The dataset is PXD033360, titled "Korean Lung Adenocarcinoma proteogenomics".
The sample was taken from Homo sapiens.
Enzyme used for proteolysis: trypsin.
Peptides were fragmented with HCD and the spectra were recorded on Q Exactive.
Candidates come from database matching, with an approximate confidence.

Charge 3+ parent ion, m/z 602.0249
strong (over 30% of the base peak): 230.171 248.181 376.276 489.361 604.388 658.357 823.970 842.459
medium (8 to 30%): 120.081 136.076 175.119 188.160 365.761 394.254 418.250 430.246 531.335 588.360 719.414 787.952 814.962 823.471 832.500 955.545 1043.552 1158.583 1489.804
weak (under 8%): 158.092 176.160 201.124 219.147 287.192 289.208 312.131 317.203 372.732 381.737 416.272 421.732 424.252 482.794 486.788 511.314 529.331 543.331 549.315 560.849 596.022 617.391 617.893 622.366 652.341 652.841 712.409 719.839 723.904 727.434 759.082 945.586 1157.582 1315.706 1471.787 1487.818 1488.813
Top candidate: (+229.16)-STIGRDLIDDLK(+229.16) (very high)
Chemical formula: C73[13C]8H140N18[15N]2O25 | Calculated mass: 1803.0508 Da | Bonds covered: 11 of 11 | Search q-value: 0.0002 | From protein: Annexin A4 (ANXA4, P09525) | Observed mass: 1803.053 Da | Residues the ladder does not order: none
Fragment ions: 230.17 intact tag | 289.21 a1+ | 317.20 b1+ | 372.73 b5++ | 376.28 y1+ | 418.25 b2+ | 421.73 b6-NH3++ | 430.25 b6++ | 486.79 b7++ | 489.36 y2+ | 531.34 b3+ | 543.33 b8++ | 588.36 b4+ | 596.02 p-H2O+++ | 604.39 y3+ | 658.36 b10++ | 719.41 y4+ | 727.43 b5-NH3+ | 832.50 y5+ | 842.46 b6-NH3+ | 945.59 y6+ | 955.55 b7-NH3+ | 1315.71 b10+